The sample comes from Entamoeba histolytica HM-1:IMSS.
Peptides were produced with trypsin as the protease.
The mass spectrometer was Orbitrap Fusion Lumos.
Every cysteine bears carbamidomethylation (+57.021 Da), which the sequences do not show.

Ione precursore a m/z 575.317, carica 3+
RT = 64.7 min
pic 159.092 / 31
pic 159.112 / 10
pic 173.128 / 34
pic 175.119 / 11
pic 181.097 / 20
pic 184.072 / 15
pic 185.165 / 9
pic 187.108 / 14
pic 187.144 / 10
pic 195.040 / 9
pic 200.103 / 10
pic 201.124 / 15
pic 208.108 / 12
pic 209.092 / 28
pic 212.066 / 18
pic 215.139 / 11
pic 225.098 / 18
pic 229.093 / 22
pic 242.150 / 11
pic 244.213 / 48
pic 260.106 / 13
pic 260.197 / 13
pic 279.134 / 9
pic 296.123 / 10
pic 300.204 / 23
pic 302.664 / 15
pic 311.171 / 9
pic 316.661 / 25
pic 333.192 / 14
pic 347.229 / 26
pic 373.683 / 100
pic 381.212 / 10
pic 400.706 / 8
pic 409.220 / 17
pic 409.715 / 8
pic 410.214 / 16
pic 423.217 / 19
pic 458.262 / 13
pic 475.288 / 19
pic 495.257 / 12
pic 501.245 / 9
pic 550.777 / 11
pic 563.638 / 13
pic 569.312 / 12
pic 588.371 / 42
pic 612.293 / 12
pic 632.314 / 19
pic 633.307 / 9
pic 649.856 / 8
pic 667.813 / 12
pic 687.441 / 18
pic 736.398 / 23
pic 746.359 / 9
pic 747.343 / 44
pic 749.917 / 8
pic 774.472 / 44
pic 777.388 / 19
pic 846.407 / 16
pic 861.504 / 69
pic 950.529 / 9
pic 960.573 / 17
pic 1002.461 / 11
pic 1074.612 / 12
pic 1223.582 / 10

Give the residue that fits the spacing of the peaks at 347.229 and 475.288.
Gap: 128.059 | Match: glutamine (Q) | Residue mass: 128.059

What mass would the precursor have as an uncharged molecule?
Take the m/z, subtract 1.00728, multiply what remains by 3, and you get 1722.929 Da.

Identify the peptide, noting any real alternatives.
QPSLSHNVSSVLQSIK
ID confidence: 99%

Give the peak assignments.
internal VS-CO 159.112, internal SL-CO 173.128, internal VS 187.108, internal SL 201.124, b2-H2O 208.108, b2-NH3 209.092, internal SH 225.098, internal LQ 242.150, y2 260.197, b3-NH3 296.123, b6-H2O++ 316.661, y3 347.229, b7-H2O++ 373.683, b8-H2O++ 423.217, y4-NH3 458.262, y4 475.288, b5-H2O 495.257, p-H2O+++ 569.312, y5 588.371, b6-H2O 632.314, y12++ 649.856, y6 687.441, b7-H2O 746.359, b7-NH3 747.343, y14++ 749.917, y7 774.472, b8-NH3 846.407, y8 861.504, y9 960.573, y10 1074.612